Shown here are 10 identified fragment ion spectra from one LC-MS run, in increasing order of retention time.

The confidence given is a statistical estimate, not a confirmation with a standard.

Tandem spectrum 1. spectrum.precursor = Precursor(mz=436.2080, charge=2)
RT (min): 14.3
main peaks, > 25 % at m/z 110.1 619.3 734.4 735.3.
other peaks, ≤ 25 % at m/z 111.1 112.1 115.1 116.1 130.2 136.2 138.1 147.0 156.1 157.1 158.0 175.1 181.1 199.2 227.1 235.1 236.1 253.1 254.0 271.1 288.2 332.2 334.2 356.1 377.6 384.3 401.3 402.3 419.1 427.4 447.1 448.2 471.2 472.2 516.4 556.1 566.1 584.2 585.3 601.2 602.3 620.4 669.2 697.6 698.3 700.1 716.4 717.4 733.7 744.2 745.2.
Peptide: HDCDLLR (high)
Marked peaks:
175.1 → y1
253.1 → b2
271.1 → y2-NH3
401.3 → y3
402.3 → y3 iso1
427.4 → precursor-H2O^2
471.2 → b4
472.2 → b4 iso1
516.4 → y4
584.2 → b5
585.3 → b5 iso1
619.3 → y5
620.4 → y5 iso1
716.4 → y6-H2O
734.4 → y6
735.3 → y6 iso1

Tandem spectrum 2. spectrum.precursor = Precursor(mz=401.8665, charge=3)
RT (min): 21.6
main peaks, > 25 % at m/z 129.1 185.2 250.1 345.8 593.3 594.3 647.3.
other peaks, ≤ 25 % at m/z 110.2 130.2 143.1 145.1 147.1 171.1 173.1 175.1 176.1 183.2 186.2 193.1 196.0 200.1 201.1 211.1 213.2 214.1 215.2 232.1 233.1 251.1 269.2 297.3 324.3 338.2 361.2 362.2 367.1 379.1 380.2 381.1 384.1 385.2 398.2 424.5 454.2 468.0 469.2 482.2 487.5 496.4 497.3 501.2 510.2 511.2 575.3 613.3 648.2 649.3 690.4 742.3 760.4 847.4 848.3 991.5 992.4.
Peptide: VLGSSIHMECK (high)
Protein: Titin (TTN, Q8WZ42)
Marked peaks:
110.2 → imm. H
129.1 → y1-H2O
147.1 → y1
185.2 → a2
213.2 → b2
232.1 → y2-H2O
250.1 → y2
324.3 → y5^2
361.2 → y3-H2O
379.1 → y3
424.5 → y7^2
468.0 → y8^2
496.4 → y9^2
510.2 → y4
647.3 → y5
648.2 → y5 iso1
760.4 → y6
847.4 → y7
848.3 → y7 iso1
991.5 → y9
992.4 → y9 iso1

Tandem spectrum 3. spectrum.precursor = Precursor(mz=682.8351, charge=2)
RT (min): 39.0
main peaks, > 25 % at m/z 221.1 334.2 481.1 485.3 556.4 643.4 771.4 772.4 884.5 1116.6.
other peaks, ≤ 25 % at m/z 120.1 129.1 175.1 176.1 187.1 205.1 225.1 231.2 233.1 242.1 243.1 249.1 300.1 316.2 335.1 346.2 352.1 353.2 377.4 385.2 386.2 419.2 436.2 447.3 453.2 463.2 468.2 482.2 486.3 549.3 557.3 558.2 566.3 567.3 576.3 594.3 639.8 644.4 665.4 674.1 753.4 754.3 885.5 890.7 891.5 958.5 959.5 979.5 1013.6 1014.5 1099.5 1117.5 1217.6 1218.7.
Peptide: FTCEIQSAPNVR (high)
Protein: Titin (TTN, Q8WZ42)
Marked peaks:
175.1 → y1
221.1 → a2
231.2 → b2-H2O
249.1 → b2
334.2 → b3-H2O
352.1 → b3
453.2 → a4
463.2 → b4-H2O
468.2 → y4-NH3
481.1 → b4
482.2 → b4 iso1
485.3 → y4
486.3 → y4 iso1
556.4 → y5
557.3 → y5 iso1
566.3 → a5
576.3 → b5-H2O
594.3 → b5
643.4 → y6
644.4 → y6 iso1
674.1 → precursor-H2O^2
753.4 → y7-H2O
754.3 → y7-NH3
771.4 → y7
772.4 → y7 iso1
884.5 → y8
885.5 → y8 iso1
1013.6 → y9
1014.5 → y9 iso1
1099.5 → y10-NH3
1116.6 → y10
1117.5 → y10 iso1
1217.6 → y11
1218.7 → y11 iso1

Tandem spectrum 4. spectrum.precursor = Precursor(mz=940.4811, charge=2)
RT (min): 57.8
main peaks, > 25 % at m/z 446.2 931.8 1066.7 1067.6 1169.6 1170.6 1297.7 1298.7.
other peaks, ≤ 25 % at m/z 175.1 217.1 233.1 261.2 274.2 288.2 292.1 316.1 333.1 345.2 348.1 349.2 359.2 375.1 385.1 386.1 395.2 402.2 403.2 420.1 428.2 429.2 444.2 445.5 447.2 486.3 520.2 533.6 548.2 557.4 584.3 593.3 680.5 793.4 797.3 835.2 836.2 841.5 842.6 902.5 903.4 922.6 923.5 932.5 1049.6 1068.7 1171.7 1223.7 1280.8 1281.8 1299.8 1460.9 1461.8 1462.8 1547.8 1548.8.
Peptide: QGFSYQCPQGQVIVAVR (high)
Protein: Dermatopontin (DPT, Q07507)
Marked peaks:
175.1 → y1
274.2 → y2
316.1 → b3-NH3
333.1 → b3
345.2 → y3
402.2 → b4-H2O
403.2 → b4-NH3
420.1 → b4
444.2 → y4
557.4 → y5
797.3 → b7-NH3
841.5 → y8
931.8 → precursor-H2O^2
1049.6 → y10-NH3
1066.7 → y10
1067.6 → y10 iso1
1169.6 → y11
1297.7 → y12
1298.7 → y12 iso1
1460.9 → y13
1461.8 → y13 iso1
1547.8 → y14

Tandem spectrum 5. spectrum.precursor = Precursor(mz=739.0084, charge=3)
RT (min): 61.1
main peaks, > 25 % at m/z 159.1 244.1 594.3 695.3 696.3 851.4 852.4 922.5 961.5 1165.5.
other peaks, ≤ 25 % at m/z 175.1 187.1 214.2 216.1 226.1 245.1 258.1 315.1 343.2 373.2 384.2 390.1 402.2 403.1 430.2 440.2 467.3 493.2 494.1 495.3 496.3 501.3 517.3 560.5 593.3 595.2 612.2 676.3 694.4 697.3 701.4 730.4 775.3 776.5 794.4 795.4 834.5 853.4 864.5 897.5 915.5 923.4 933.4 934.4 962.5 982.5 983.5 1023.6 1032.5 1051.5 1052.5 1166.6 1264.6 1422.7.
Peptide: DAGWYTVSAVNEAGVTTCNTR (high)
Protein: Myotilin (MYOT, Q9UBF9)
Marked peaks:
175.1 → y1
187.1 → b2
216.1 → a3
226.1 → b3-H2O
244.1 → b3
258.1 → y2-H2O
373.2 → y3-NH3
390.1 → y3
402.2 → a4
430.2 → b4
493.2 → y4
494.1 → y4 iso1
593.3 → b5
594.3 → y5
595.2 → y5 iso1
676.3 → b6-H2O
694.4 → b6
695.3 → y6
696.3 → y6 iso1
775.3 → b7-H2O
794.4 → y7
795.4 → y7 iso1
834.5 → y8-NH3
851.4 → y8
852.4 → y8 iso1
922.5 → y9
923.4 → y9 iso1
933.4 → b9-H2O
961.5 → b19-H2O^2
1032.5 → b10-H2O
1051.5 → y10
1052.5 → y10 iso1
1165.5 → y11
1166.6 → y11 iso1
1264.6 → y12
1422.7 → y14

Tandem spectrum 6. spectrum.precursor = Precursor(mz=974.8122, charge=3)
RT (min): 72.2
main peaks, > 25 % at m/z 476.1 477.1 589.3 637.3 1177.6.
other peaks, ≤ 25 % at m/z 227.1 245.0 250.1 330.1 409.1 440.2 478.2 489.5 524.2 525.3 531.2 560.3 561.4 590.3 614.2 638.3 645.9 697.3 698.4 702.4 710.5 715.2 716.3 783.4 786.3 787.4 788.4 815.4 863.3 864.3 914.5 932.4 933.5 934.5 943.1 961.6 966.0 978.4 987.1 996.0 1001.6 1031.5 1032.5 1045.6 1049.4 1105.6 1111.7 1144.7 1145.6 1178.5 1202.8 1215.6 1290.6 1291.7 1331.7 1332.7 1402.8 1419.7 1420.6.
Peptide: DGVHDIPEDAQLETAENSSVIIIPECK (high)
Protein: Titin (TTN, Q8WZ42)
Marked peaks:
250.1 → y2
409.1 → b4
476.1 → y4
477.1 → y4 iso1
524.2 → b5
525.3 → b10^2
589.3 → y5
590.3 → y5 iso1
637.3 → b6
638.3 → b6 iso1
645.9 → b12^2
702.4 → y6
710.5 → b13^2
787.4 → b15-H2O^2
815.4 → y7
863.3 → b8
914.5 → y8
961.6 → b18^2
978.4 → b9
996.0 → b19-H2O^2
1001.6 → y9
1031.5 → b10-H2O
1032.5 → b10-H2O iso1
1045.6 → b20-H2O^2
1049.4 → b10
1177.6 → b11
1178.5 → b11 iso1
1202.8 → y11
1290.6 → b12
1291.7 → b12 iso1
1331.7 → y12
1402.8 → y13
1419.7 → b13
1420.6 → b13 iso1

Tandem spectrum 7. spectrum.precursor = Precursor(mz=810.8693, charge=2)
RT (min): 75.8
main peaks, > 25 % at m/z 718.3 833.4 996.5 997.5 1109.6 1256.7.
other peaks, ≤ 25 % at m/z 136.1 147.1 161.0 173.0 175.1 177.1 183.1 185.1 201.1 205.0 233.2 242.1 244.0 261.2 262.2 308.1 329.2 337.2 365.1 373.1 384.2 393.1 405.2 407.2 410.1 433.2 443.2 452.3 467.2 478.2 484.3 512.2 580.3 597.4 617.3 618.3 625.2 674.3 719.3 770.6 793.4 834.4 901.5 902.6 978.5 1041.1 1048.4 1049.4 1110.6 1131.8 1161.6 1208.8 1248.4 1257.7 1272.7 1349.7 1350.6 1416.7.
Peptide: GFGCFLYDTPDMVR (high)
Protein: Nebulin (NEB, P20929)
Marked peaks:
136.1 → imm. Y
175.1 → y1
177.1 → a2
205.0 → b2
244.0 → b3-H2O
262.2 → b3
337.2 → a4
365.1 → b4
405.2 → y3
484.3 → a5
512.2 → b5
597.4 → a6
617.3 → y5
618.3 → y5 iso1
625.2 → b6
718.3 → y6
719.3 → y6 iso1
833.4 → y7
834.4 → y7 iso1
978.5 → y8-H2O
996.5 → y8
997.5 → y8 iso1
1109.6 → y9
1110.6 → y9 iso1
1256.7 → y10
1257.7 → y10 iso1
1416.7 → y12

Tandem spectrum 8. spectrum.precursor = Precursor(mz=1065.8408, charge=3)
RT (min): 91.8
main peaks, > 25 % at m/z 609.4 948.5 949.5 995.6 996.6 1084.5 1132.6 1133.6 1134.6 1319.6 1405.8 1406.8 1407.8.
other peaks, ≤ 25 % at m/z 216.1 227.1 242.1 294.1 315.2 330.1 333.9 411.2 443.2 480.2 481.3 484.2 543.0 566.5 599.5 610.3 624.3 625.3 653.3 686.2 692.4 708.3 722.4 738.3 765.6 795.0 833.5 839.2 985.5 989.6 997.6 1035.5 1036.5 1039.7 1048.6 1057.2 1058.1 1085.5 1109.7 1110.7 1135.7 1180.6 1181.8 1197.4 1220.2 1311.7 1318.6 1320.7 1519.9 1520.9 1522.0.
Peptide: SQNINEGQNVLFTCEISGEPSPEIEWFK (high)
Protein: Titin (TTN, Q8WZ42)
Marked peaks:
216.1 → b2
294.1 → y2
330.1 → b3
443.2 → b4
480.2 → y3
609.4 → y4
610.3 → y4 iso1
686.2 → b6
722.4 → y5
948.5 → y7
949.5 → y7 iso1
985.5 → b9
1035.5 → y8
1084.5 → b10
1085.5 → b10 iso1
1132.6 → y9
1180.6 → b11-NH3
1181.8 → b11-NH3 iso1
1197.4 → b11
1318.6 → y11
1405.8 → y12

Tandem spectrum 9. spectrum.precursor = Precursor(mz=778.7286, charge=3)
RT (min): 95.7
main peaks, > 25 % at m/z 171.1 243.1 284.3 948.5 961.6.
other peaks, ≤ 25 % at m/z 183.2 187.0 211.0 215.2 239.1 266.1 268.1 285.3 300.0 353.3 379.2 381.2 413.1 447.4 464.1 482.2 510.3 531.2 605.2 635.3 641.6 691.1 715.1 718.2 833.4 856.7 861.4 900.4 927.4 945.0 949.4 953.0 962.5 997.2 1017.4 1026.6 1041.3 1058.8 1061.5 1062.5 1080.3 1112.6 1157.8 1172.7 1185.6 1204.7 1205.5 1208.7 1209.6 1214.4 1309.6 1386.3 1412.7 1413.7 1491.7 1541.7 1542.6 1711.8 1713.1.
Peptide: GLLEPLGLECTFIDDISAYHK (high)
Protein: Protein-arginine deiminase type-2 (PADI2, Q9Y2J8)
Marked peaks:
171.1 → b2
284.3 → y2 or b3
413.1 → b4
447.4 → y3
482.2 → a5
510.3 → b5
531.2 → y9^2
605.2 → y5 or y10^2
641.6 → y17^3
718.2 → y6
833.4 → y7
856.7 → y15^2 or b16-H2O^2
948.5 → y8
949.4 → y8 iso1
961.6 → y17^2
1061.5 → y9
1208.7 → y10
1209.6 → y10 iso1
1309.6 → y11
1412.7 → y12
1541.7 → y13
1542.6 → y13 iso1
1711.8 → y15

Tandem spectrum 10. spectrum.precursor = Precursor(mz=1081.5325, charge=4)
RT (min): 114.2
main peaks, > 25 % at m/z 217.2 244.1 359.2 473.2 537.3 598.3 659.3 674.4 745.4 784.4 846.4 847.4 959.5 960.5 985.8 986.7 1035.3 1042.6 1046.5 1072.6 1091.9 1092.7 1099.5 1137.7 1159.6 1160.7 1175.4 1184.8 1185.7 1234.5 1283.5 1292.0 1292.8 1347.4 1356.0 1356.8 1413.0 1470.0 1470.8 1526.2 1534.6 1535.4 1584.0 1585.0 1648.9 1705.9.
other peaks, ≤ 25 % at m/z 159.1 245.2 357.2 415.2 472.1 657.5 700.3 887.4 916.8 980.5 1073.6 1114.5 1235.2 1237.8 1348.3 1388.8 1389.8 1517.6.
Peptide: AAPFNNWLDGAVEDLQDVWLVHSVEETQSLLTAHDQFK (very high)
Molecular formula: C195H288N50O62; Calculated monoisotopic mass: 4322.0920 Da; Precursor mass error: +2.1 ppm; Bond coverage: 18 of 37; Protein: Alpha-actinin-3 (ACTN3, Q08043)
Marked peaks:
159.1 → imm. W
537.3 → y4
598.3 → b6-NH3
674.4 → y5
745.4 → y6
784.4 → b7-NH3
846.4 → y7
847.4 → y7 iso1
959.5 → y8
960.5 → y8 iso1
980.5 → y25^3
1035.3 → y18^2
1072.6 → y9
1073.6 → y9 iso1
1091.9 → y19^2
1159.6 → y10
1160.7 → y10 iso1
1184.8 → y20^2
1234.5 → y21^2
1292.0 → y22^2
1356.0 → y23^2
1388.8 → y12
1389.8 → y12 iso1
1470.0 → y25^2
1517.6 → y13
1534.6 → y26^2
1584.0 → y27^2

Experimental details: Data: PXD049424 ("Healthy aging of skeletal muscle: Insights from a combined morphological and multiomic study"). The origin of the sample is Homo sapiens. The sample: material: skeletal muscle biopsy; clinical group: healthy (no neuromuscular disorder); extract: whole tissue protein lysate, tryptic digest. enzyme=trypsin. The mass spectrometer used was Orbitrap Fusion Lumos, with HCD as the fragmentation method. The fragment scans are low resolution (about ±0.5 m/z).